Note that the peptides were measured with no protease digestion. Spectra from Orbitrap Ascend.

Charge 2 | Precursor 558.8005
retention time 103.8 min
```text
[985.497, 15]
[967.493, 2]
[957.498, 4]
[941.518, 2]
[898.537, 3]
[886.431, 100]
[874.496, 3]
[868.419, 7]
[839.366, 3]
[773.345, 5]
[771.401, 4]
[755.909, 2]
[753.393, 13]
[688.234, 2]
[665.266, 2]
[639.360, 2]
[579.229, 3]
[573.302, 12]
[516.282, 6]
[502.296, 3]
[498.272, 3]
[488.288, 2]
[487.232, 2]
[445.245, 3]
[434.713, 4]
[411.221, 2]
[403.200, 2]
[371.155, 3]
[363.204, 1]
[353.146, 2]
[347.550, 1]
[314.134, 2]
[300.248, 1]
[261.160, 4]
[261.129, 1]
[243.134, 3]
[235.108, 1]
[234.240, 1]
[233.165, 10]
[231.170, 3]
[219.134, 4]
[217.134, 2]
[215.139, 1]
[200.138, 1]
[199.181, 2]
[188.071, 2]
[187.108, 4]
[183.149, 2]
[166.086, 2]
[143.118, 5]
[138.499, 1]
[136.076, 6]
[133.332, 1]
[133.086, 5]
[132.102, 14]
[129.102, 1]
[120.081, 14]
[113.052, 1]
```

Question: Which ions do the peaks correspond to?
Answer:
  886.431 b9
  985.497 b10
  120.081 F immonium
  132.102 y1
  753.393 b8-H2O
  573.302 b6
  868.419 b9-H2O
  516.282 b5
  771.401 b8
  231.170 y2
  371.155 internal GPTD
  498.272 b5-H2O
  445.245 b4
  967.493 b10-H2O
  314.134 internal PTD
  183.149 a2
  403.200 internal PFSA
  488.288 a5
  235.108 internal FS

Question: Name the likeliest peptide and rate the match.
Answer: LPFSAGPTDVL
Match probability: 98%
Competing matches: none found